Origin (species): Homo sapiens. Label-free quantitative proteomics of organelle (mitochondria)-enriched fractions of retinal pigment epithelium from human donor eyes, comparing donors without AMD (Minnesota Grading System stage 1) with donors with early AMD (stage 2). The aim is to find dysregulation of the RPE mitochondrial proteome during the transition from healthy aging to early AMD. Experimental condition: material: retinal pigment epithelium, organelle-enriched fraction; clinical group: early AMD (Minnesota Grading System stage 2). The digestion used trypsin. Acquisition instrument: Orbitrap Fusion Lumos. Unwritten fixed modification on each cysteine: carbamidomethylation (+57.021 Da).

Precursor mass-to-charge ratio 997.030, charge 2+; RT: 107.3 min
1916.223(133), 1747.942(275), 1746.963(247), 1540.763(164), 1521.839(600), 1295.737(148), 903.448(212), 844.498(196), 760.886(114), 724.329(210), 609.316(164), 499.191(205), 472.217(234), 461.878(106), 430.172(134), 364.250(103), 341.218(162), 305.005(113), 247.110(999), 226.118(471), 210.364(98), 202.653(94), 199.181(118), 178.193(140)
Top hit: IINLGPVHPGPLSPEPQPM [0.90]
Chemical formula: C91H145N23O25S
Backbone bonds with an ion: 5 of 18
Source protein: Type 1 phosphatidylinositol 4,5-bisphosphate 4-phosphatase (PIP4P1, Q86T03)
Observed mass: 1992.045 Da
Order not shown by the fragments: I1-N3, L4-H8, P9-S13, P14-E15, P16-Q17, P18-M19
Identified fragments: 247.110 [y2], 472.217 [y4], 341.218 [b3], 844.498 [b8], 1295.737 [b13], 1521.839 [b15], 1746.963 [b17], 199.181 [a2], 226.118 [int. PQ]